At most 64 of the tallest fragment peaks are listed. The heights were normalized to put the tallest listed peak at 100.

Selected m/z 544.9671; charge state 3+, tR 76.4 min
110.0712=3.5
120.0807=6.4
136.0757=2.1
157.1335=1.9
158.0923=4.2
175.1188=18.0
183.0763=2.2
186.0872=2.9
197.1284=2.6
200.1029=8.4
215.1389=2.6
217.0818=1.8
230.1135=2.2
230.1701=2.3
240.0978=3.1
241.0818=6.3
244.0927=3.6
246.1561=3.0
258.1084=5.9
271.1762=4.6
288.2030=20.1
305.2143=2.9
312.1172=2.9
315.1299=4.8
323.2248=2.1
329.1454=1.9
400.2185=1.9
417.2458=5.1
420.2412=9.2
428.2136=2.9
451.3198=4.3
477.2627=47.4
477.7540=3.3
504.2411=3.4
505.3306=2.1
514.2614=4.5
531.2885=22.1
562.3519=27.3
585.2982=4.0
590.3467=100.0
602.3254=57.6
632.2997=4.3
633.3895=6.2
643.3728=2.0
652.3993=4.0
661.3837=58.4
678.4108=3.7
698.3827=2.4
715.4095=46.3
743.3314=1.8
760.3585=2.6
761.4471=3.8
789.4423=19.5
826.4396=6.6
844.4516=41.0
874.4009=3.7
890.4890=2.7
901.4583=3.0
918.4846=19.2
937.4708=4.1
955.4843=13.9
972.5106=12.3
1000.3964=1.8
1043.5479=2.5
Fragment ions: b3 = 590.35, b4 = 661.38, y5 = 602.33, b2 = 477.26, y6 = 715.41, y7 = 844.45, a3 = 562.35, y4 = 531.29, y2 = 288.20, b5 = 789.44, b6 = 918.48, y1 = 175.12, y8-NH3 = 955.48, y8 = 972.51, b1 = 420.24, int AQ = 200.10, y7-H2O = 826.44, a4 = 633.39, int QE = 258.11, y3 = 417.25, int ANE = 315.13, y2-NH3 = 271.18, y4-NH3 = 514.26, y1-NH3 = 158.09, y5-NH3 = 585.30, a5 = 761.45, int NE = 244.09, y8-H2O++ = 477.75, int QE-H2O = 240.10, b6-NH3 = 901.46, int AN = 186.09, int ELAN = 428.21, intact tag = 305.21, a6 = 890.49, y9 = 1043.55, y6-NH3 = 698.38, int QE-CO = 230.11, b4-H2O = 643.37, int AQE = 329.15, y3-NH3 = 400.22
Best candidate: (tmtpro)-DGLAQELANEIR, 0.99
Modified residues: a TMTpro tag on the N-terminus; Monoisotopic mass: 1631.8803 Da; Bonds covered: 11 of 11; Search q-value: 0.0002; Observed mass: 1631.879 Da; Residues whose order the peaks leave open: none

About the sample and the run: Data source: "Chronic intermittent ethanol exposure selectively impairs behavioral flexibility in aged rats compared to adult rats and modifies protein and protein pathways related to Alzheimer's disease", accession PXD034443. The sample was obtained from Rattus norvegicus. Sample details: material: hippocampus; time: aged (70 weeks old at start); tmt mix: ethanol gavage and water gavage rats; fraction: 14. Proteins were subjected to digestion with trypsin. The data come from Q Exactive HF.